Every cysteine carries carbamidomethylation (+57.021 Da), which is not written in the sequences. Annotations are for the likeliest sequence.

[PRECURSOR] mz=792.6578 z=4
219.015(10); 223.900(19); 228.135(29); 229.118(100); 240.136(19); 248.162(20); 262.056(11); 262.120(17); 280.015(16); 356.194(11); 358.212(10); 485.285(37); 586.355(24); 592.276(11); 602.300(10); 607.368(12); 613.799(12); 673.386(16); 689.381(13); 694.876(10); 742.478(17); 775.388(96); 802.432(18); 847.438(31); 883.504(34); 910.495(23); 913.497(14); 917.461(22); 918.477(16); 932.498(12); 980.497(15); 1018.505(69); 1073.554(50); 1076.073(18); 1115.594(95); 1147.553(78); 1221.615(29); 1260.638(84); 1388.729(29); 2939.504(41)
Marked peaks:
mz,ion
248.162,y2 +TK
586.355,y5 +PIQ
673.386,y6 +S
802.432,y7 +E
917.461,y8 +D
1018.505,y9 +T
1147.553,y10 +E
1260.638,y11 +L
1388.729,y12 +K
694.876,y12^2
913.497,y16^2
1076.073,y19^2 +HST
932.498,y25^3
2939.504,y27 +SG
980.497,y27^3
229.118,b2 +VE
358.212,y3-H2O
228.135,int. VQ
Match: VESGSQQTSIHSTPIVQKLETDESPIQTK
P(correct): 0.90
Also possible: n/a
Formula: C134H223N37O51
Theoretical neutral mass: 3166.5994 Da
Precursor error: +0.9 ppm
Protein: High-affinity glucose transporter HXT2 (HXT2, P23585)
Protein positions: 9-37
Taxon: Saccharomyces cerevisiae
Residues the ladder does not order: V1-E2, S3-G4, S5-I10, H11-T13, P14-Q17, P25-Q27, T28-K29

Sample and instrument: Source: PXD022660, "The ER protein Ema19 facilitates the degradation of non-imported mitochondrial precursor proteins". The study covers Chlamydomonas reinhardtii and Saccharomyces cerevisiae. The study asks how the ER membrane protein Ema19 affects the fate of mitochondrial precursor proteins that fail to be imported in yeast. Conditions of this sample: material: cell lysate; medium: full medium with 2% glucose; extract: GFP-Trap co-immunoprecipitation, on-bead tryptic digest. Cleavage enzyme: trypsin. Mass spectrometer used: Q Exactive HF. Where isotope peaks gave a fragment's charge, it was converted to its singly charged m/z.